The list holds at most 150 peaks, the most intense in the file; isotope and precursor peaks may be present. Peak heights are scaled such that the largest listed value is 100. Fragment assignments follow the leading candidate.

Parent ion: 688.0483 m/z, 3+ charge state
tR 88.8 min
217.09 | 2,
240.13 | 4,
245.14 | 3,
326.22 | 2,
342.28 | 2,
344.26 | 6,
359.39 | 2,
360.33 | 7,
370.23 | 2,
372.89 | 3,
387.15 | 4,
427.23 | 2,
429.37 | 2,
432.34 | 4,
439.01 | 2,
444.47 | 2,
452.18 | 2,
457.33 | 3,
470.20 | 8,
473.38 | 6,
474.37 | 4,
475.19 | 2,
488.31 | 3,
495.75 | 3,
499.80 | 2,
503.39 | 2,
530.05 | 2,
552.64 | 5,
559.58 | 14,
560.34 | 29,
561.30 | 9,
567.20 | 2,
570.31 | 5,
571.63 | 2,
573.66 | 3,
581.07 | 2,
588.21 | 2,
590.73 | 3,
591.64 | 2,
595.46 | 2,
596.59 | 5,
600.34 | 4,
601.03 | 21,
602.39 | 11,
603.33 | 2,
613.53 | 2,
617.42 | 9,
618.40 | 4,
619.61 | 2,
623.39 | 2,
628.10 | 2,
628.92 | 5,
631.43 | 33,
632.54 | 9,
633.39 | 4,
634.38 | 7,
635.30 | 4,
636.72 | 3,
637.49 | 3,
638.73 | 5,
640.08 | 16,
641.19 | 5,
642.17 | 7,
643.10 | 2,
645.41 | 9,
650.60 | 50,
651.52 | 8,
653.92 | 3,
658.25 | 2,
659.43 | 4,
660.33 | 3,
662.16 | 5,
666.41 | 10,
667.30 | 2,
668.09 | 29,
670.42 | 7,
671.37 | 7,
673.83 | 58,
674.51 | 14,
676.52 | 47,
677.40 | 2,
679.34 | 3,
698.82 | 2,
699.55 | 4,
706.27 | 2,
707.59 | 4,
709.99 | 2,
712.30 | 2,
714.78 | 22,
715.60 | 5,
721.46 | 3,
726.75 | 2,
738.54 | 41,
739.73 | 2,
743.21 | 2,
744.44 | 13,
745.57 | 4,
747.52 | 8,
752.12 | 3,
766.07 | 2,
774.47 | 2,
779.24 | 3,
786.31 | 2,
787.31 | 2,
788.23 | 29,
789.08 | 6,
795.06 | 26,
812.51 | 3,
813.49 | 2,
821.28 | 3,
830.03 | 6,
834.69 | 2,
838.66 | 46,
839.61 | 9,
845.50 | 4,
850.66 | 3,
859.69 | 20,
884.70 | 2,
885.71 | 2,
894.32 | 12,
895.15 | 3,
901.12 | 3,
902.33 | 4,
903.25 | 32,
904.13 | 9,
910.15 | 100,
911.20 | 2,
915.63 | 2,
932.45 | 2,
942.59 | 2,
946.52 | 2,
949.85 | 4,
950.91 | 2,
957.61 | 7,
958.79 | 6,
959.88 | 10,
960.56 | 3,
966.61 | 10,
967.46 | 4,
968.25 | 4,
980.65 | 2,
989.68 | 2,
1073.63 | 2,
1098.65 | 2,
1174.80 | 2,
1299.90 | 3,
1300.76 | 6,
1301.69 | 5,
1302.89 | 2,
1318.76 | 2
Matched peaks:
- 360.33: y3 +GRK
- 473.38: y4 +L
- 560.34: y5 +S
- 631.43: y6 +A
- 744.44: y7 +L
- 845.50: y8 +T
- 1299.90: y13
- 650.60: y13^2
- 714.78: y14^2 +K
- 788.23: y15^2 +F
- 838.66: y16^2 +T
- 559.58: y16^3
- 903.25: y17^2 +E
- 959.88: y18^2 +L
- 387.15: b3 +(carb)-TLE
- 488.31: b4 +T
- 1073.63: b9
- 1318.76: b12 +SGT
- 470.20: b4-18
- 617.42: b5-18
- 561.30: y5 isotope
- 618.40: b5-18 isotope
- 632.54: y6 isotope
- 745.57: y7 isotope
Leading candidate: (carb)-TLETFKPVNSGTLASLGRK
Probability correct: 0.85
Modified residues: carbamylation on the N-terminus
Monoisotopic mass: 2061.1219 Da
Intensity explained: 31%
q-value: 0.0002
Protein's organism: Bacillus subtilis
Order not fixed by the main ion series: P7-N9, S10-G11, G17-K19

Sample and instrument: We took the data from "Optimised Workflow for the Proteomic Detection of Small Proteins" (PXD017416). The material is from Bacillus subtilis subsp. subtilis str. 168. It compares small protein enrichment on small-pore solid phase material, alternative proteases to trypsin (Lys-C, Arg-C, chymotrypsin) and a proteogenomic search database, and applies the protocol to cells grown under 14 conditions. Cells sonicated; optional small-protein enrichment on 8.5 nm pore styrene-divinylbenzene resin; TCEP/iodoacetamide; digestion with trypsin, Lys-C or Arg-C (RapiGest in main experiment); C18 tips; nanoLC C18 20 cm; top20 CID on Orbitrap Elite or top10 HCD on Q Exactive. The sample: strain: 168 trp+; material: cells; extract: Lys-C digest; method: LTQ Orbitrap Elite, CID. Digest: trypsin. For these spectra the fragmentation method was CID. Expect fragment mass errors of up to 0.5 m/z.